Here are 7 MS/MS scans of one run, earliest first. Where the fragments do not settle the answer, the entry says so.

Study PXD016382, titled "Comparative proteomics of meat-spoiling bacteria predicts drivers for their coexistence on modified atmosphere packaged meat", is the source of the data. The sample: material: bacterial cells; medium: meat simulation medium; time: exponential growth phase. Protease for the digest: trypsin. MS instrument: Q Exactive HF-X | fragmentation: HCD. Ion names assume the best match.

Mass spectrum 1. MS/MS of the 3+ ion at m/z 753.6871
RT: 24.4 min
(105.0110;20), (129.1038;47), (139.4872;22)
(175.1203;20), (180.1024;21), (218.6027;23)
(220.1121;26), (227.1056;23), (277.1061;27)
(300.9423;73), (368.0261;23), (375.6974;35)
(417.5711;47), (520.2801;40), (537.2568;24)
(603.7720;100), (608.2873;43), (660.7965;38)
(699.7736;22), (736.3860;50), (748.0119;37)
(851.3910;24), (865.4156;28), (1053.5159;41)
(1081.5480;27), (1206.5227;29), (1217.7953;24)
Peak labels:
y11 2+: 603.7720
b10: 1053.5159
y12 2+: 660.7965
precursor-NH3 3+: 748.0119
y7 2+: 375.6974
y11: 1206.5227
y8: 865.4156
y16 2+: 851.3910
y1: 175.1203
Candidate sequences:
- KSNNNPNGLNPEDN(+0.98)GKTDSSR - 40%
- other - 60%
Neutral mass: 2258.039 Da

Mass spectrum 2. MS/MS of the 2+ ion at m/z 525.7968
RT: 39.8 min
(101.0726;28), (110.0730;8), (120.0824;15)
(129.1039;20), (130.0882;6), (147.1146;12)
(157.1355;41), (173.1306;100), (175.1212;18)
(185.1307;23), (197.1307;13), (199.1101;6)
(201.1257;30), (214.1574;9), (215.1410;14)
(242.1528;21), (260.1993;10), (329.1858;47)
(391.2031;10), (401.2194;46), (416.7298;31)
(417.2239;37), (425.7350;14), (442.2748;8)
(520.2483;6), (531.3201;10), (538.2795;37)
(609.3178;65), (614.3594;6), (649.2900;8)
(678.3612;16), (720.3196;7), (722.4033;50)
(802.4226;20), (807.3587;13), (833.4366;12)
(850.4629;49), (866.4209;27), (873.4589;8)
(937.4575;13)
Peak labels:
a2: 173.1306
y5: 609.3178
y6: 722.4033
y7: 850.4629
b3: 329.1858
y3: 401.2194
int IA-CO: 157.1355
y4: 538.2795
y7-NH3 2+: 417.2239
y7-H2O 2+: 416.7298
b2: 201.1257
Imm-Q: 101.0726
int IA: 185.1307
int IQ: 242.1528
y1: 175.1212
y7 2+: 425.7350
y7-NH3: 833.4366
int IQ-CO: 214.1574
Imm-H: 110.0730
b4: 442.2748
Candidate sequences:
- SIQIAHPER - 99%
Monoisotopic mass: 1049.5618 Da; Bonds covered: 6 of 8; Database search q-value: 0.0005; Neutral mass: 1049.579 Da; Cleavage: one end was not made by the enzyme

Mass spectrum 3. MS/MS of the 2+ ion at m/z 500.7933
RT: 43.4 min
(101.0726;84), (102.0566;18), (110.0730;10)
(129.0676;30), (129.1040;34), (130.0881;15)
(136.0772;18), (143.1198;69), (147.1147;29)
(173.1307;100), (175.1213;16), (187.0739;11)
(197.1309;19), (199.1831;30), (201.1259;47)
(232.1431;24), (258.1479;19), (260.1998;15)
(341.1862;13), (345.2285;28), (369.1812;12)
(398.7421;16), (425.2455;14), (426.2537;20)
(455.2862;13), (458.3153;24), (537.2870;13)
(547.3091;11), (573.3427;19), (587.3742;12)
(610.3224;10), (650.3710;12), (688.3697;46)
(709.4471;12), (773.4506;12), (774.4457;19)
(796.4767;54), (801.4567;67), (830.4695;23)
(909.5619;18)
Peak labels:
a1: 143.1198
y1-H2O: 129.1040
y1: 147.1147
y8: 830.4695
Imm-E: 102.0566
y1-NH3: 130.0881
y2: 260.1998
y7: 773.4506
Candidate sequences:
- (+57.02)-IGDAVEVLK - 70%
- other - 30%
Neutral mass: 999.572 Da

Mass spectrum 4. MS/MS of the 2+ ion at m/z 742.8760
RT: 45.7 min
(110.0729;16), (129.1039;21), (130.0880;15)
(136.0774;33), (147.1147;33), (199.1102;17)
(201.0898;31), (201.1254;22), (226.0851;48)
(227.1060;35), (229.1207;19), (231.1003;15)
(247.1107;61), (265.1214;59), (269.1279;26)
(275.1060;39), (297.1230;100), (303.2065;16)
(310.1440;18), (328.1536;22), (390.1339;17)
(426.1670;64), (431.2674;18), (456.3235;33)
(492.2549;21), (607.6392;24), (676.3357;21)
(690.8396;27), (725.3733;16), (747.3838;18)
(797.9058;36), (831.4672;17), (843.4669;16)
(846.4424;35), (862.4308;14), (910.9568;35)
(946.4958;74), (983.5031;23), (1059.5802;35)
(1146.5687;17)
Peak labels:
b4: 297.1230
y9: 946.4958
b5: 426.1670
b3: 226.0851
y10: 1059.5802
y1: 147.1147
a4: 269.1279
y1-H2O: 129.1039
y4: 431.2674
y8: 831.4672
y3: 303.2065
y1-NH3: 130.0880
Candidate sequences:
- AN(-17.03)GAEIDDTAIQGVK - 70%
- other - 30%
Neutral mass: 1483.737 Da

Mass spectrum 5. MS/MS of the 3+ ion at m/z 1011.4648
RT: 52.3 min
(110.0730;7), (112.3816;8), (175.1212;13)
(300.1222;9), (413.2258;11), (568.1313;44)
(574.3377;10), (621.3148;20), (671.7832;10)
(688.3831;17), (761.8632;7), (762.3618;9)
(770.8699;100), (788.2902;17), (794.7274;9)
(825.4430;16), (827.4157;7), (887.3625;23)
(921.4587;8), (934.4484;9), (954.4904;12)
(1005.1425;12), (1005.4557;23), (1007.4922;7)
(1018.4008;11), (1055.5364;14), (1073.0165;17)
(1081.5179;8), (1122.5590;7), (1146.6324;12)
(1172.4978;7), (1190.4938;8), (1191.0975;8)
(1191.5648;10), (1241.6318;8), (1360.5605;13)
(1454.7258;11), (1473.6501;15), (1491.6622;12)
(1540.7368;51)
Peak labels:
y14 2+: 770.8699
y14: 1540.7368
b8: 887.3625
precursor-NH3 3+: 1005.4557
y11 2+: 621.3148
b7: 788.2902
y20 2+: 1073.0165
y7: 688.3831
y8: 825.4430
b14-H2O: 1473.6501
y10: 1055.5364
y1: 175.1212
b13-H2O: 1360.5605
b14: 1491.6622
precursor-H2O 3+: 1005.1425
y9: 954.4904
b9: 1018.4008
y8 2+: 413.2258
y6: 574.3377
y26 3+: 934.4484
y14-NH3 2+: 762.3618
int PSD: 300.1222
y17 2+: 921.4587
b11: 1190.4938
y11: 1241.6318
y22 2+: 1191.0975
y19 2+: 1007.4922
y21 2+: 1122.5590
b21 2+: 1172.4978
y15 2+: 827.4157
y14-H2O 2+: 761.8632
Imm-H: 110.0730
Candidate sequences:
- DDGSFEHVMTASTIPSDWTEHNGSAALR via the M+1 peak - 90%
Monoisotopic mass: 3030.3414 Da; Bonds covered: 15 of 27; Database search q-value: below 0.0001; Neutral mass: 3031.373 Da (M+1 peak)

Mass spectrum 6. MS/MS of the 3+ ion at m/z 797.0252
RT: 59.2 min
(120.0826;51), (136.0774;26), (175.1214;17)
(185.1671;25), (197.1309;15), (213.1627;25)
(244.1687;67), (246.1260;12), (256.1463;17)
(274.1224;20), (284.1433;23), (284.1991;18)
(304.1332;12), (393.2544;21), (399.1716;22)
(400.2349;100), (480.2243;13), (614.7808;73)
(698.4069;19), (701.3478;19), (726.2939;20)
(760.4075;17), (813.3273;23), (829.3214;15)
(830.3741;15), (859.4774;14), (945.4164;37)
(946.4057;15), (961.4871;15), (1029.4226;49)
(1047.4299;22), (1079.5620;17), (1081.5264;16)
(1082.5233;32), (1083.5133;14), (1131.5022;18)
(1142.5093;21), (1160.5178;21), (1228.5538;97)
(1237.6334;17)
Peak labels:
y3: 400.2349
y9: 1228.5538
y9 2+: 614.7808
Imm-F: 120.0826
b9-H2O: 1029.4226
y7: 945.4164
b7: 813.3273
int PW: 284.1433
b9: 1047.4299
int PWD: 399.1716
b10-H2O: 1142.5093
b10: 1160.5178
b6: 726.2939
y5: 701.3478
y8: 1131.5022
y1: 175.1214
int PW-CO: 256.1463
y15-NH3 2+: 946.4057
int PWDEWD: 829.3214
b4: 480.2243
Candidate sequences:
- HNVEMDSFSLPWDEWDPQR via the M+1 peak - 99%
Monoisotopic mass: 2387.0277 Da; Bonds covered: 10 of 18; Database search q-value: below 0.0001; Neutral mass: 2388.054 Da (M+1 peak)

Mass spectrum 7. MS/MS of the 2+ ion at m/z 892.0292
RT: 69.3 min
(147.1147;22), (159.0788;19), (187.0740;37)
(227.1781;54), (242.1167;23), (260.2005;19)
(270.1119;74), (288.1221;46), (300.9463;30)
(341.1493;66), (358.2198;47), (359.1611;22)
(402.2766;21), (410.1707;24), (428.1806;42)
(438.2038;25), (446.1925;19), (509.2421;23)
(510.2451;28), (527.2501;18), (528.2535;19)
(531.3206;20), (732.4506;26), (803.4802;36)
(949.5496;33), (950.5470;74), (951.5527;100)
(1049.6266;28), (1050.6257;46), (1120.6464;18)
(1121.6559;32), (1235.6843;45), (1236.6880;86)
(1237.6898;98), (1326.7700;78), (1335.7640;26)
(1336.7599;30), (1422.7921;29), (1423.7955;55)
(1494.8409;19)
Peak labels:
y12: 1326.7700
b2: 227.1781
b3: 358.2198
b14-NH3: 1494.8409
Candidate sequences:
- LLMVPAAIFLSQLNPR - 25%
- other - 75%
Neutral mass: 1782.044 Da